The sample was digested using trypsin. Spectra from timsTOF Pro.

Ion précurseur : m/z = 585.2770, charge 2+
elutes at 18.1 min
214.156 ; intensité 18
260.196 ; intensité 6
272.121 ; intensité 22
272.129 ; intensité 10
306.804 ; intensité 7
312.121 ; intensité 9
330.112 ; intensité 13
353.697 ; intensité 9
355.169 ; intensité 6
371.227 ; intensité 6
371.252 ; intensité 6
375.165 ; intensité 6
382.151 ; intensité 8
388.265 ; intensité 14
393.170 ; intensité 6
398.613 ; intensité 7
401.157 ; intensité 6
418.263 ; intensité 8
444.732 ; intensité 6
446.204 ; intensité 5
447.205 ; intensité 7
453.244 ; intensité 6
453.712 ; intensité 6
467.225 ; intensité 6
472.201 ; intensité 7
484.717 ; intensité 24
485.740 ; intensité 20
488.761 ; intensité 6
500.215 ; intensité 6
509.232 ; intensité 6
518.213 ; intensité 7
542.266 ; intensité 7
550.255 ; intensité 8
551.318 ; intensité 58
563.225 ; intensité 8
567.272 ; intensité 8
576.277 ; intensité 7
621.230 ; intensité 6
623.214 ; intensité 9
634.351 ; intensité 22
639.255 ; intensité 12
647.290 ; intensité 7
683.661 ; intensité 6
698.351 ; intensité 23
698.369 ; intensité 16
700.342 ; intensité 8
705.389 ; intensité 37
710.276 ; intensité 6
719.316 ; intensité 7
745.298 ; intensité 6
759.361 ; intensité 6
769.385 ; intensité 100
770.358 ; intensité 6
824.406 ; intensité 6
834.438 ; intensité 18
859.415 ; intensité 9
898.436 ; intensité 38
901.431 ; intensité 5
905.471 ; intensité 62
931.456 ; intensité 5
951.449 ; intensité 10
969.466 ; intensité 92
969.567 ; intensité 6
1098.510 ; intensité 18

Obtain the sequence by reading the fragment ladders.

At charge 2+, a precursor m/z of 585.2770 gives a neutral mass of 1168.539 Da.

y series, read from the C-terminus, beginning at water plus a proton (19.018):
y2 260.196: +241.178 = a gap that fits K + L/I (order open)
y4 551.318: +291.122 = a gap that fits Q + Y (order open)
y5 698.351: +147.033 = M(+15.99)
y6 769.385: +71.034 = A
y7 898.436: +129.051 = E
y8 969.466: +71.030 = A
y9 1098.510: +129.044 = E
Going from the last y ion to the whole peptide (MH+): 71.04 = A

With a proton (1.007) as the starting point, the b ladder from the N-terminus reads:
b(n) 272.121: +271.114 = a gap that fits D + R (order open)
b(n) 472.201: +200.080 = a gap that fits A + E (order open)

From these steps alone: AEAEAM[+15.9949]<291.122><241.178>.

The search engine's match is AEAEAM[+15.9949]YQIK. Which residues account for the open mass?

Gap 291.122 -> YQ (291.122)
Gap 241.178 -> IK (241.179)
Its calculated mass is 1168.543 Da, and the precursor gives 1168.539.

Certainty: 98%
What each peak is: 260.196 y(2), 272.121 b(3), 371.227 y(3)-NH3, 472.201 b(5), 551.318 y(4), 576.277 precursor-H2O 2+, 634.351 y(5)-CH4SO, 698.351 y(5), 705.389 y(6)-CH4SO, 769.385 y(6), 834.438 y(7)-CH4SO, 898.436 y(7), 905.471 y(8)-CH4SO, 951.449 y(8)-H2O, 969.466 y(8), 1098.510 y(9)